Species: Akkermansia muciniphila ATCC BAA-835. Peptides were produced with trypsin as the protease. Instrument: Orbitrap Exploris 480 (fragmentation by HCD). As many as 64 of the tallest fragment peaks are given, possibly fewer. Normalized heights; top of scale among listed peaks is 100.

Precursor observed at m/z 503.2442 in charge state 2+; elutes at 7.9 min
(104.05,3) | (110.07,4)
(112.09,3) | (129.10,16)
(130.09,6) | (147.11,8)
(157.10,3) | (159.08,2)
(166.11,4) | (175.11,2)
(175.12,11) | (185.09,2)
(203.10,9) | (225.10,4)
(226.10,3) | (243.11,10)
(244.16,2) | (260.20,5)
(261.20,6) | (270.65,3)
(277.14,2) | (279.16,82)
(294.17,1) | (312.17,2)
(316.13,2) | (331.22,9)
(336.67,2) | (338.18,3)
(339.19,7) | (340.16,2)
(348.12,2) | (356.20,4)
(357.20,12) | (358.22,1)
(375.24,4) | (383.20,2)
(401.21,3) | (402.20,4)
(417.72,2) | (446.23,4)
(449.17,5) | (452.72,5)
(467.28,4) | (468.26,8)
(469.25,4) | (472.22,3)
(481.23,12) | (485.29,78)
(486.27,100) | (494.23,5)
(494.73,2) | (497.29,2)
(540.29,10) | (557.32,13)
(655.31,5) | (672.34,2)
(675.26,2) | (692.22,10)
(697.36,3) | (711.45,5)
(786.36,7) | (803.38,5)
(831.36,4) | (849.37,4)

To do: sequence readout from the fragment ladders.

The precursor m/z of 503.2442 at charge 2+ translates to a neutral mass of 1004.474 Da.

y ions read from the C-terminal end; the starting point is water plus a proton (19.018):
y2 331.22: +312.20 = a gap consistent with R + R
y4 557.32: +226.10 = a gap that fits E + P (order open)
y5 672.34: +115.02 = D
y6 803.38: +131.04 = M
Remaining mass between the last y ion and MH+: 202.10 = a gap consistent with T + T

b series read N-terminus first; origin at a proton (1.007):
b2 203.10: +202.09 = a gap that fits A + M, or C + V, or T + T (order open)
b4 449.17: +246.07 = a gap that fits D + M (order open)
b6 675.26: +226.09 = a gap that fits E + P (order open)
b7 831.36: +156.10 = R
Going from the last b ion to the whole peptide (MH+ minus water): 156.11 = R

Result: {202.09}MD{226.09}RR, incomplete where a mass is shown.

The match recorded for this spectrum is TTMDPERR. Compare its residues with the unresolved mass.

202.09 = TT (calculated 202.095)
226.09 = PE (calculated 226.095)
Total: 1004.471 Da calculated, 1004.474 Da from the precursor.

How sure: firm, 99%
Peak annotations: 104.05 (Imm-M) | 112.09 (Imm-R-NH3) | 175.11 (a2) | 185.09 (b2-H2O) | 203.10 (b2) | 270.65 (y4-NH3^2+) | 279.16 (y4^2+) | 316.13 (b3-H2O) | 331.22 (y2) | 336.67 (y5^2+) | 348.12 (TMD internal) | 383.20 (PER internal) | 402.20 (y6^2+) | 449.17 (b4) | 452.72 (y7^2+) | 494.73 (parent-NH3^2+) | 540.29 (y4-NH3) | 557.32 (y4) | 655.31 (y5-NH3) | 672.34 (y5) | 675.26 (b6) | 786.36 (y6-NH3) | 803.38 (y6) | 831.36 (b7)